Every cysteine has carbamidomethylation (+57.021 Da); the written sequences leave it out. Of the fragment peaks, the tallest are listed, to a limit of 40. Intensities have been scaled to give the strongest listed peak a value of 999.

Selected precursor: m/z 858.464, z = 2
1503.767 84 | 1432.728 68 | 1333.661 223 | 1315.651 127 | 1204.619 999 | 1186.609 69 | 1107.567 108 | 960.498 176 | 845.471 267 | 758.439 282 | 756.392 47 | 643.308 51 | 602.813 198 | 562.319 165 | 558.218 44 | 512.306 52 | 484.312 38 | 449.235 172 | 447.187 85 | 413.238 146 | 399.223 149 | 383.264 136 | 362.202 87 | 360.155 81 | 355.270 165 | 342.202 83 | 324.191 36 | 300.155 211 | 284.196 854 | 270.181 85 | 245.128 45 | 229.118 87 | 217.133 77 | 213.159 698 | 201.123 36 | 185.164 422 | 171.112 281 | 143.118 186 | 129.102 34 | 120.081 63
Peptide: IVAVEPFDSPVLSGGTK 0.99
Modified residues: none
Theoretical neutral mass: 1714.9142 Da
Share of listed intensity explained: 95%
Bond coverage: 11 of 16
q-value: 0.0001
Organism: Acetivibrio thermocellus
Measured neutral mass: 1714.913 Da
Order not shown by the fragments: I1-V2, P10-V11, G14-K17
Marked peaks: 120.081: F immonium, 129.102: y1-H2O, 143.118: int VA-CO, 171.112: int VA, 185.164: a2, 201.123: int LS, 213.159: b2, 217.133: int PF-CO, 229.118: int VE, 245.128: int PF, 270.181: int VAV, 284.196: b3, 300.155: int AVE, 355.270: a4, 360.155: int PFD, 362.202: y4, 383.264: b4, 399.223: int VAVE, 447.187: int PFDS, 449.235: y5, 484.312: a5, 512.306: b5, 562.319: y6, 602.813: y12++, 643.308: int PFDSPV, 758.439: y8, 845.471: y9, 960.498: y10, 1107.567: y11, 1186.609: y12-H2O, 1204.619: y12, 1315.651: y13-H2O, 1333.661: y13, 1432.728: y14, 1503.767: y15

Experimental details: Conditions of this sample: organism: SEM1b microbial consortium (Ruminiclostridium thermocellum, Coprothermobacter proteolyticus, Methanothermobacter thermautotrophicus and others); material: cells from culture; medium: spruce cellulose medium; time: 13 h. The peptides result from digestion with trypsin. For these measurements the instrument was Q Exactive and fragmentation was done by HCD.